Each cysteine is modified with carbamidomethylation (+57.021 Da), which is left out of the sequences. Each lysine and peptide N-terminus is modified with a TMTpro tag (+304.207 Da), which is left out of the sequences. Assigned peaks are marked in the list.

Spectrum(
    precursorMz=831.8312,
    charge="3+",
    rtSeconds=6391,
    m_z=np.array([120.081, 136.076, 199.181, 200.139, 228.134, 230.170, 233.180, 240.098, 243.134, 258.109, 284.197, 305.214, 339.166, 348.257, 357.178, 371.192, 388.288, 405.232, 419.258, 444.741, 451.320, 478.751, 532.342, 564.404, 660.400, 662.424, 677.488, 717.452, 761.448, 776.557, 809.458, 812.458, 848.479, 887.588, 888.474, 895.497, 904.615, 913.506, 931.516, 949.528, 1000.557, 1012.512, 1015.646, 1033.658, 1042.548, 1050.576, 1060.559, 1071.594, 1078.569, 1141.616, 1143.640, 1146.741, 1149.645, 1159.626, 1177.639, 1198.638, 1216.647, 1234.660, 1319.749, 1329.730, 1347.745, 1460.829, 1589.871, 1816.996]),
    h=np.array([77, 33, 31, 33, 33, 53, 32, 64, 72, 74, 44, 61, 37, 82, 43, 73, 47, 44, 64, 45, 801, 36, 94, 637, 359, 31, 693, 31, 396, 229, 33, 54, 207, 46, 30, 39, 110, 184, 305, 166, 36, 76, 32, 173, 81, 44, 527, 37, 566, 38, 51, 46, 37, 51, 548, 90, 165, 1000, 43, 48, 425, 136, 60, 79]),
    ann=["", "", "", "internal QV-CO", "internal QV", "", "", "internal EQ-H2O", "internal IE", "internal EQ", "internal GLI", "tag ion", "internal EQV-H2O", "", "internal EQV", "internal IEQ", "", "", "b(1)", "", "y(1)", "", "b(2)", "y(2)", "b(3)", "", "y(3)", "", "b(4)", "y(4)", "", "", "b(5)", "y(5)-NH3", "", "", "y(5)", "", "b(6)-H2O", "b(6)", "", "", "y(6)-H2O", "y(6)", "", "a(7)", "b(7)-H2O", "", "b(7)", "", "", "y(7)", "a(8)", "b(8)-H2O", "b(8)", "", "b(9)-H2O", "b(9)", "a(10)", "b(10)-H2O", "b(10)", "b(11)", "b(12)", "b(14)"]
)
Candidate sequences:
  NLQTSTEVGLIEQVLLK: very high
Mods: only the fixed ones | Formula: C99[13C]14H195N23[15N]4O34 | Monoisotopic mass: 2492.4711 Da | Explained intensity: 87% | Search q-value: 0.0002 | Organism: Rattus norvegicus | Order not fixed by the main ion series: none

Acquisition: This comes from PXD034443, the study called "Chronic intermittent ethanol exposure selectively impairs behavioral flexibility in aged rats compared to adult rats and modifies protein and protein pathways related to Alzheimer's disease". The biological source of the sample is Rattus norvegicus. Recorded for this sample: material: hippocampus; time: young adult (8 weeks old at start); tmt mix: ethanol gavage and water gavage rats; fraction: 8. The protease here was trypsin. MS used: Q Exactive HF.